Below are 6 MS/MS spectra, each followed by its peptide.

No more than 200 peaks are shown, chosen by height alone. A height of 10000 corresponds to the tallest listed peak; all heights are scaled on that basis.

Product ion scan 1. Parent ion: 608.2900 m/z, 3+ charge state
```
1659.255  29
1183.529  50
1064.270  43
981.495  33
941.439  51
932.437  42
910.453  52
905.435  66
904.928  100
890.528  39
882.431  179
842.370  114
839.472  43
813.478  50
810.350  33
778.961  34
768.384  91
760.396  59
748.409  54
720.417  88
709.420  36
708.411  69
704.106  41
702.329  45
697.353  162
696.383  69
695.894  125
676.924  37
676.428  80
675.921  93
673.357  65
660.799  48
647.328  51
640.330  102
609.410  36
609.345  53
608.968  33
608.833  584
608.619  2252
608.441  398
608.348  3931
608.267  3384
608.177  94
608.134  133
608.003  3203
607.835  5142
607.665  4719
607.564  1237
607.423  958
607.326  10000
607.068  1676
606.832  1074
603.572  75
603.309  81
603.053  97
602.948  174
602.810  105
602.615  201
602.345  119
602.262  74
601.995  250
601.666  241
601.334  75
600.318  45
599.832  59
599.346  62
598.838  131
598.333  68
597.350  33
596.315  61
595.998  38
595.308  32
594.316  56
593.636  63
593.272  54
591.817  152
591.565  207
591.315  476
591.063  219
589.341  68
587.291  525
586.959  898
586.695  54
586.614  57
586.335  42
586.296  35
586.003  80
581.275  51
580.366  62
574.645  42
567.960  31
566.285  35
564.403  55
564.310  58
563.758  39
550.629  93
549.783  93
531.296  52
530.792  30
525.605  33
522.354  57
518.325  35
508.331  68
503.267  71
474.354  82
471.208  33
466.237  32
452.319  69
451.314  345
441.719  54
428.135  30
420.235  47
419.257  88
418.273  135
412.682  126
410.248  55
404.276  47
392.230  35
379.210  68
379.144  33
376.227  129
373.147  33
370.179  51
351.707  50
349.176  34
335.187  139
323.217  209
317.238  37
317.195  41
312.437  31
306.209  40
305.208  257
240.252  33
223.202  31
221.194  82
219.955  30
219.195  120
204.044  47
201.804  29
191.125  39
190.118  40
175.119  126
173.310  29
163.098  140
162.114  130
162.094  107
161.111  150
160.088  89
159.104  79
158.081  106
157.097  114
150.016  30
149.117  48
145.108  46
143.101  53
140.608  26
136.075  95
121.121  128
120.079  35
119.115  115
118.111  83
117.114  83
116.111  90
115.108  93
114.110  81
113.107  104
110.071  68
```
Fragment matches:
- 175.119: y1 +R
- 317.195: y3 +AA
- 503.267: y4 +W
- 640.330: y5 +H
- 697.353: y6 +G
- 349.176: y6^2
- 768.384: y7 +A
- 882.431: y8 +N
- 441.719: y8^2
- 981.495: y9 +V
- 593.272: y11^2 +TC
- 702.329: y13^2 +M(ox)A
- 420.235: b1 +(itraq8)-D
- 842.370: b5
- 941.439: b6 +V
- 1183.529: b9 +NAG
- 660.799: b10^2 +H
- 586.959: p-CH4SO^3
- 602.615: p-NH3^3
- 110.071: immonium H
- 113.107: tag reporter
- 114.110: tag reporter
- 115.108: tag reporter
- 116.111: tag reporter
- 117.114: tag reporter
- 118.111: tag reporter
- 119.115: tag reporter
- 121.121: tag reporter
- 587.291: p-CH4SO^3 iso1
- 602.948: p-NH3^3 iso1
Possible identities:
- (itraq8)-DM(ox)ATCVNAGHWAAR (0.99)
Modifications: an iTRAQ 8-plex tag on the N-terminus and oxidation on M2

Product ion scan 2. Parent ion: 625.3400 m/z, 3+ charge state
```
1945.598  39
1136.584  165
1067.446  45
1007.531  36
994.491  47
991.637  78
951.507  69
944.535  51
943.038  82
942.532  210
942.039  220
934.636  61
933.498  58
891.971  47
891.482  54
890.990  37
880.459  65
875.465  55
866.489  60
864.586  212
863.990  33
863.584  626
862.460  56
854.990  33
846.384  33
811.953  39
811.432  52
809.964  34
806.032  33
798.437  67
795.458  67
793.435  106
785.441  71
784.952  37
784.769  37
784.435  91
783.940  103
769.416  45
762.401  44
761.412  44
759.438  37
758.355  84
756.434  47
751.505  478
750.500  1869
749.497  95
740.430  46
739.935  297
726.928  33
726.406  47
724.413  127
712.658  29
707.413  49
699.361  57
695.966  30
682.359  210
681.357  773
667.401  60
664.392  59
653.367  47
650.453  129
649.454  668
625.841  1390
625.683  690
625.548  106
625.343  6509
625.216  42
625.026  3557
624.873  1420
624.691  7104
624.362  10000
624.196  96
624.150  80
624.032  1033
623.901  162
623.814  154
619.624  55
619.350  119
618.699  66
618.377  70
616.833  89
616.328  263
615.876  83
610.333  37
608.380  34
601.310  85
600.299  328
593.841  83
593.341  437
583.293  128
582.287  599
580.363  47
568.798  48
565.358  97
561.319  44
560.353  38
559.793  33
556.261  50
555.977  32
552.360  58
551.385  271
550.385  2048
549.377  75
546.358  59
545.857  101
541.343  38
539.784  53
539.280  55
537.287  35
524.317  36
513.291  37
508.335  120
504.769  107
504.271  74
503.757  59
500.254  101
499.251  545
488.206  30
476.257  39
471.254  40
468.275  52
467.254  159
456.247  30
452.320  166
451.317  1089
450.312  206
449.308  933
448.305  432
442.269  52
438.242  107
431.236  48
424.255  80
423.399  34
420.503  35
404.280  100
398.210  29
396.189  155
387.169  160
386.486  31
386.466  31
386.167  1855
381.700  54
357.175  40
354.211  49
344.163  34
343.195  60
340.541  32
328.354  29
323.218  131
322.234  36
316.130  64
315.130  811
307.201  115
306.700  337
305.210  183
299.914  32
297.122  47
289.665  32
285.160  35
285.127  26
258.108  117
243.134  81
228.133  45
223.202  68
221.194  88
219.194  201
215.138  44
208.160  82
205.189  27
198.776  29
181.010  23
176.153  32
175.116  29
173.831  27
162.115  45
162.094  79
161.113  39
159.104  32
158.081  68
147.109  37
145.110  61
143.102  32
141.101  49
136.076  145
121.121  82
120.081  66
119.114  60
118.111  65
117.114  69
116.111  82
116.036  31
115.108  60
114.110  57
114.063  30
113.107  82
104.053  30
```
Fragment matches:
- 451.317: y1 +K(itraq8)
- 580.363: y2 +E
- 667.401: y3 +S
- 724.413: y4 +G
- 795.458: y5 +A
- 866.489: y6 +A
- 762.401: b4
- 875.465: b5 +L
- 616.328: b3-NH3
- 104.053: immonium M
- 113.107: tag reporter
- 114.110: tag reporter
- 115.108: tag reporter
- 116.111: tag reporter
- 117.114: tag reporter
- 118.111: tag reporter
- 119.114: tag reporter
- 121.121: tag reporter
- 452.320: y1 iso1
Possible identities:
- (itraq8)-DVNELMAAGSEK(itraq8) picked at isotope +2 (0.85)
Modifications: an iTRAQ 8-plex tag on the N-terminus and an iTRAQ 8-plex tag on K12

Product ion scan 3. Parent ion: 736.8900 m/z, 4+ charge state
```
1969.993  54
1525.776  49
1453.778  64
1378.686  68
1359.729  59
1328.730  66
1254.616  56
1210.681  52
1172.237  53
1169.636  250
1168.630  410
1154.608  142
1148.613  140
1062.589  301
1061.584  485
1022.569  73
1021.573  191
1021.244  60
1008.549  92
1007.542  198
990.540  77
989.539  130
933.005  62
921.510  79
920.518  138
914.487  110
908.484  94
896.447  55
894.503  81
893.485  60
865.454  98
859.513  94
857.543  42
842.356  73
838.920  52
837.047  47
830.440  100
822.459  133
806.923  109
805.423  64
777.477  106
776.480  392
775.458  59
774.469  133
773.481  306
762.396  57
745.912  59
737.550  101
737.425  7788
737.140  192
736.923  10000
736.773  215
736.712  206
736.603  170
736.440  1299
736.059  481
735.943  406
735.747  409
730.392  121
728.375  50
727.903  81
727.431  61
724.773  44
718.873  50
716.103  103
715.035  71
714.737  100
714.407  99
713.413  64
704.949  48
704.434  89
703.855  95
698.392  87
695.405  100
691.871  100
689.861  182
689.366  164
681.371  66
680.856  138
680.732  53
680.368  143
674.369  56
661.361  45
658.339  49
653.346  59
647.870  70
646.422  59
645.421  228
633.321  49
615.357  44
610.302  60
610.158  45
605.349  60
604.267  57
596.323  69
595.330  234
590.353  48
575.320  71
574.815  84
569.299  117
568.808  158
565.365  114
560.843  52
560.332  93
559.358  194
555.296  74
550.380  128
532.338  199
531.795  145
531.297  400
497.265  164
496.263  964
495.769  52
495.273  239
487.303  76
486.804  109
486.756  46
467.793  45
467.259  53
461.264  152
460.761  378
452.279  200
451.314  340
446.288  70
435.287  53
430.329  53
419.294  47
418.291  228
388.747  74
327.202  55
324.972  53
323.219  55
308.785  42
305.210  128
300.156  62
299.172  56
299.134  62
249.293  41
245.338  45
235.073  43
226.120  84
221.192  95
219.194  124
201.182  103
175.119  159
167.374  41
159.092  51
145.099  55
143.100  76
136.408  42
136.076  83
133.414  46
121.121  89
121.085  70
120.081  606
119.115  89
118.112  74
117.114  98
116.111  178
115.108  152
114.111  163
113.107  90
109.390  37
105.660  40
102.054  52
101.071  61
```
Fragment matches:
- 175.119: y1 +R
- 496.263: y4 +PHS
- 595.330: y5 +V
- 822.459: y7 +QV
- 893.485: y8 +A
- 1061.584: y10 +PA
- 531.297: y10^2
- 1148.613: y11 +S
- 574.815: y11^2
- 689.366: y14^2 +GTA
- 745.912: y15^2 +L
- 418.291: b1 +(itraq8)-L
- 532.338: b2 +N
- 645.421: b3 +I
- 773.481: b4 +Q
- 920.518: b5 +M(ox)
- 1007.542: b6 +S
- 1154.608: b7 +F
- 1453.778: b10 +LDA
- 805.423: y7-NH3
- 1359.729: y14-H2O
- 680.368: y14-H2O^2
- 680.856: y14-NH3^2
- 1254.616: y24-H2O^2
- 989.539: b6-H2O
- 299.172: int AQV
- 300.156: int LDA
- 327.202: int QVV
- 467.259: int PAAQV
- 101.071: immonium Q
- 305.210: cleaved tag
- 113.107: tag reporter
- 114.111: tag reporter
- 115.108: tag reporter
- 116.111: tag reporter
- 117.114: tag reporter
- 118.112: tag reporter
- 119.115: tag reporter
- 121.121: tag reporter
- 419.294: b1 iso1
- 497.265: y4 iso1
- 531.795: y10^2 iso1
- 575.320: y11^2 iso1
- 646.422: b3 iso1
- 990.540: b6-H2O iso1
- 1008.549: b6 iso1
- 1062.589: y10 iso1
Possible identities:
- (itraq8)-LNIQM(ox)SFLDALGTASPAAQVVPHSR picked at isotope +1 (0.99)
Modifications: an iTRAQ 8-plex tag on the N-terminus and oxidation on M5

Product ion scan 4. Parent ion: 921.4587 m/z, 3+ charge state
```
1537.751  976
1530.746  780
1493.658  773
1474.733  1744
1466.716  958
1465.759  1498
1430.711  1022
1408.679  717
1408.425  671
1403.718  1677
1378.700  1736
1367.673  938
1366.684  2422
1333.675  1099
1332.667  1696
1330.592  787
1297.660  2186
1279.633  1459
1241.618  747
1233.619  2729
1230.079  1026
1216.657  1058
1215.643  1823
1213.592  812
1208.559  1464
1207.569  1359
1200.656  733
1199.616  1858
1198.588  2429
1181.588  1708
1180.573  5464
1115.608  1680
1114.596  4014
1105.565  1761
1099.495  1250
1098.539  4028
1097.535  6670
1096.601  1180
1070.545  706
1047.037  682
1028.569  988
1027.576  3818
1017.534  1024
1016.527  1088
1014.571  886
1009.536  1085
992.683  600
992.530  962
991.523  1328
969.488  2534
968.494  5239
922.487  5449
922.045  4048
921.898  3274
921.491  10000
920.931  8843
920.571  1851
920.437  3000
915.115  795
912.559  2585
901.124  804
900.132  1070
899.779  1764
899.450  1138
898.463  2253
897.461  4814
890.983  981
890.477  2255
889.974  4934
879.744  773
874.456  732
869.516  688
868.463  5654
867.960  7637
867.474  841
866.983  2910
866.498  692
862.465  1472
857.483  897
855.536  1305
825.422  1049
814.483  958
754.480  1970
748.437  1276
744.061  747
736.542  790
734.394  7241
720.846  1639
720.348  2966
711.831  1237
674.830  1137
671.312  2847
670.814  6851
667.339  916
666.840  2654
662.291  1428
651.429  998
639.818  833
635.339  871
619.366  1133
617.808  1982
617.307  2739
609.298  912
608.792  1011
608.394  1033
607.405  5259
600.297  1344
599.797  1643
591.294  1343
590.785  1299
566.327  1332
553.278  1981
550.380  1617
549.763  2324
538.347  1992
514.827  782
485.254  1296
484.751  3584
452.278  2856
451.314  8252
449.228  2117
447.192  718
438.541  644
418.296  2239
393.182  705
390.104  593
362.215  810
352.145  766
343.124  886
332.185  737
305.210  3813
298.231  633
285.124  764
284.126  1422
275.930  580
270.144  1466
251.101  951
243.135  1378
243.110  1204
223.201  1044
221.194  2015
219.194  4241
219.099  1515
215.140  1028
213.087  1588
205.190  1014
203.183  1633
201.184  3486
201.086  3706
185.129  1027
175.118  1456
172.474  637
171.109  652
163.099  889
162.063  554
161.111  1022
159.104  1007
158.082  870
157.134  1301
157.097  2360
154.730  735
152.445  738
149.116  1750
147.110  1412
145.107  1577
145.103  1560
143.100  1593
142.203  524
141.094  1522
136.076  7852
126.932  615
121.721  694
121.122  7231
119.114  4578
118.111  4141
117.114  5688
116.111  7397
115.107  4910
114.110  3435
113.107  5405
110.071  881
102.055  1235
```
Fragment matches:
- 451.314: y1 +K(itraq8)
- 550.380: y2 +V
- 607.405: y3 +G
- 754.480: y4 +F
- 855.536: y5 +T
- 912.559: y6 +G
- 1027.576: y7 +N(deam)
- 1114.596: y8 +S
- 1215.643: y9 +T
- 1378.700: y10 +Y
- 1465.759: y11 +S
- 619.366: b3 +(itraq8)-SNL
- 734.394: b4 +D
- 897.461: b5 +Y
- 968.494: b6 +A
- 1097.535: b7 +E
- 1198.588: b8 +T
- 1297.660: b9 +V
- 1096.601: y8-H2O
- 1180.573: b8-H2O
- 1279.633: b9-H2O
- 1366.684: b10-H2O
- 1530.746: b11-NH3
- 102.055: immonium E
- 136.076: immonium Y
- 305.210: cleaved tag
- 113.107: tag reporter
- 114.110: tag reporter
- 115.107: tag reporter
- 116.111: tag reporter
- 117.114: tag reporter
- 118.111: tag reporter
- 119.114: tag reporter
- 121.122: tag reporter
- 898.463: b5 iso1
- 1098.539: b7 iso1
- 1115.608: y8 iso1
- 1216.657: y9 iso1
Possible identities:
- (itraq8)-SNLDYAETVSYTSN(deam)GTFGVK(itraq8) (0.95)
Modifications: an iTRAQ 8-plex tag on the N-terminus, deamidation on N14 and an iTRAQ 8-plex tag on K20

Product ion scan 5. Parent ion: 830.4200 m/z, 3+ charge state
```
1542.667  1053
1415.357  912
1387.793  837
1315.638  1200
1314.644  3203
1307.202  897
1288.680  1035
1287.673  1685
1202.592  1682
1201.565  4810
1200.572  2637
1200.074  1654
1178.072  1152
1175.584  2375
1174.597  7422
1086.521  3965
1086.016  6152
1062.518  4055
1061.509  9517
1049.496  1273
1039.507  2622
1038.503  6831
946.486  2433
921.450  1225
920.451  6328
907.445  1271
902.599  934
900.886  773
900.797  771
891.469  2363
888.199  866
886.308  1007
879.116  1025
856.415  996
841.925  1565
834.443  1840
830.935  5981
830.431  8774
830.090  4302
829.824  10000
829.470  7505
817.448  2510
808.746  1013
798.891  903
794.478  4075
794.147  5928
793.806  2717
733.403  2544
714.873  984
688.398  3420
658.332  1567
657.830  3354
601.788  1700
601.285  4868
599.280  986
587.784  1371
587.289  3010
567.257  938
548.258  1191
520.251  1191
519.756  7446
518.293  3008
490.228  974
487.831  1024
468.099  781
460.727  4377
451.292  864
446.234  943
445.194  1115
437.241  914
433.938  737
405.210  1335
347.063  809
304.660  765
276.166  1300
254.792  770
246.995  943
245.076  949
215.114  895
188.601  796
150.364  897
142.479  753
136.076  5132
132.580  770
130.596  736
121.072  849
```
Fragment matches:
- 276.166: y2 +TR
- 405.210: y3 +E
- 518.293: y4 +L
- 688.398: y6 +GI
- 817.448: y7 +E
- 946.486: y8 +E
- 1061.509: y9 +D
- 1174.597: y10 +I
- 1287.673: y11 +L
- 733.403: b4
- 834.443: b5 +T
- 891.469: b6 +G
- 1038.503: b7 +M(ox)
- 1201.565: b8 +Y
- 1314.644: b9 +L
- 808.746: p-CH4SO^3
- 830.090: p^3
- 245.076: int DE
- 136.076: immonium Y
- 830.431: p^3 iso1
- 1039.507: b7 iso1
- 1062.518: y9 iso1
- 1288.680: y11 iso1
- 1315.638: b9 iso1
Possible identities:
- (itraq8)-EGEITGM(ox)YLIDEEGILETR picked at isotope +1 (0.99)
Modifications: an iTRAQ 8-plex tag on the N-terminus and oxidation on M7

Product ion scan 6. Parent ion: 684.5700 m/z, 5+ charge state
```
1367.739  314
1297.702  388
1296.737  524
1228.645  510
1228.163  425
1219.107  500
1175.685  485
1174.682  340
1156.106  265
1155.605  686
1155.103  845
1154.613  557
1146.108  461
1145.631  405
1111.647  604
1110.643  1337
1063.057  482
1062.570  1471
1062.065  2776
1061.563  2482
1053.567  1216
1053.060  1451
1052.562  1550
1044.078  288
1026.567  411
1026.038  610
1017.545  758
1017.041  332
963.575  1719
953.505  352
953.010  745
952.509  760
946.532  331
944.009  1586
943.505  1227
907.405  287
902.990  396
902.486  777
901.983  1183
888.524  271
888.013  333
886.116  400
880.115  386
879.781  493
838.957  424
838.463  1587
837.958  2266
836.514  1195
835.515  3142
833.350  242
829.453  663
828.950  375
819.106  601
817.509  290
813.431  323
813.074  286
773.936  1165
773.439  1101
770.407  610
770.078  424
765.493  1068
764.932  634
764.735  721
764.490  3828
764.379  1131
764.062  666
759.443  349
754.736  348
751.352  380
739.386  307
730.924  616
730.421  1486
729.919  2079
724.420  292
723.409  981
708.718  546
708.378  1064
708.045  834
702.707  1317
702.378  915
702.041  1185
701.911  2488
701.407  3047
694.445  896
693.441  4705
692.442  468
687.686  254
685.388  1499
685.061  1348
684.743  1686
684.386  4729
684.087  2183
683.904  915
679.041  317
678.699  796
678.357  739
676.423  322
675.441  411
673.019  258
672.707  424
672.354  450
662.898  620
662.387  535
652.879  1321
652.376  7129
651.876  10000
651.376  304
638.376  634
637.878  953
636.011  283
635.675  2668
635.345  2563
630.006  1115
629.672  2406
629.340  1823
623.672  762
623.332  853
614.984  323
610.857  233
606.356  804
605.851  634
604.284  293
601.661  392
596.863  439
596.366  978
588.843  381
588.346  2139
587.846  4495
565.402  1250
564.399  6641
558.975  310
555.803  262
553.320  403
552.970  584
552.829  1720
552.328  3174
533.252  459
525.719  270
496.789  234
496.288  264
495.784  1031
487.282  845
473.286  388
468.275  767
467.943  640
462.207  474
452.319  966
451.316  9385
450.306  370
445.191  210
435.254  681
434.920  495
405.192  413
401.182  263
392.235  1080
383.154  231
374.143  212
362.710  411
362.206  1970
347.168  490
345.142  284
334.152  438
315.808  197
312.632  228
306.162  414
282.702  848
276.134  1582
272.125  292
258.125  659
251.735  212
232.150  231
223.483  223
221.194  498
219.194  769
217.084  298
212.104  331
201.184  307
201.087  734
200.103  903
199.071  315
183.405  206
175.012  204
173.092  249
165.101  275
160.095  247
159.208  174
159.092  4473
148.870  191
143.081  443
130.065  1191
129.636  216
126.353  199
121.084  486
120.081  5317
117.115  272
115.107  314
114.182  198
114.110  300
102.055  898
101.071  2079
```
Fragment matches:
- 451.316: y1 +K(itraq8)
- 564.399: y2 +L
- 282.702: y2^2
- 693.441: y3 +E
- 764.490: y4 +A
- 835.515: y5 +A
- 963.575: y6 +Q
- 1110.643: y7 +F
- 1296.737: y8 +W
- 1367.739: y9 +A
- 723.409: b3 +(itraq8)-RFD
- 362.206: b3^2
- 495.784: b6^2 +PLG
- 552.328: b7^2 +L
- 1174.682: b8 +A
- 587.846: b8^2
- 651.876: b9^2 +Q
- 701.407: b10^2 +V
- 729.919: b11^2 +G
- 773.439: b12^2 +S
- 837.958: b13^2 +E
- 901.983: b14^2 +Q
- 952.509: b15^2 +T
- 1026.038: b16^2 +F
- 1061.563: b17^2 +A
- 1154.613: b18^2 +W
- 675.441: y3-H2O
- 676.423: y3-NH3
- 817.509: y5-H2O
- 473.286: y6-H2O^2
- 764.932: b12-NH3^2
- 828.950: b13-H2O^2
- 829.453: b13-NH3^2
- 943.505: b15-H2O^2
- 944.009: b15-NH3^2
- 1017.041: b16-H2O^2
- 1052.562: b17-H2O^2
- 143.081: int AA
- 173.092: int AE-CO
- 200.103: int AQ
- 201.087: int AE
- 258.125: int AW
- 272.125: int AAE
- 276.134: int FQ
- 334.152: int WF
- 345.142: int SEQ
- 347.168: int FQA
- 405.192: int FAW
- 533.252: int AWFQ
- 101.071: immonium Q
- 102.055: immonium E
- 159.092: immonium W
- 114.110: tag reporter
- 115.107: tag reporter
- 117.115: tag reporter
- 160.095: immonium W iso1
- 362.710: b3^2 iso1
- 452.319: y1 iso1
- 496.288: b6^2 iso1
- 496.789: b6^2 iso2
- 552.829: b7^2 iso1
- 565.402: y2 iso1
- 588.346: b8^2 iso1
- 588.843: b8^2 iso2
- 652.376: b9^2 iso1
- 652.879: b9^2 iso2
- 694.445: y3 iso1
- 701.911: b10^2 iso1
- 730.421: b11^2 iso1
- 730.924: b11^2 iso2
- 765.493: y4 iso1
- 773.936: b12^2 iso1
- 836.514: y5 iso1
- 838.463: b13^2 iso1
- 902.486: b14^2 iso1
- 902.990: b14^2 iso2
- 953.010: b15^2 iso1
- 953.505: b15^2 iso2
- 1017.545: b16-H2O^2 iso1
- 1053.060: b17-H2O^2 iso1
- 1053.567: b17-H2O^2 iso2
- 1062.065: b17^2 iso1
- 1062.570: b17^2 iso2
- 1111.647: y7 iso1
- 1175.685: b8 iso1
Possible identities:
- (itraq8)-RFDPLGLAQVGSEQTFAWFQAAELK(itraq8) picked at isotope +1 (0.99)
Modifications: an iTRAQ 8-plex tag on the N-terminus and an iTRAQ 8-plex tag on K25

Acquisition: The sample is from Phaeodactylum tricornutum. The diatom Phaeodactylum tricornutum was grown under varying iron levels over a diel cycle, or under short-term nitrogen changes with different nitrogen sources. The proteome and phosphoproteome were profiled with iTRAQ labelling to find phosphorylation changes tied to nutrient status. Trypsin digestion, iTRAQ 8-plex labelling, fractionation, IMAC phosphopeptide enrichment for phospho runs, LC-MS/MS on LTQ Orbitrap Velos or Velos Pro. The protease used was trypsin. Instrument = LTQ Orbitrap Velos.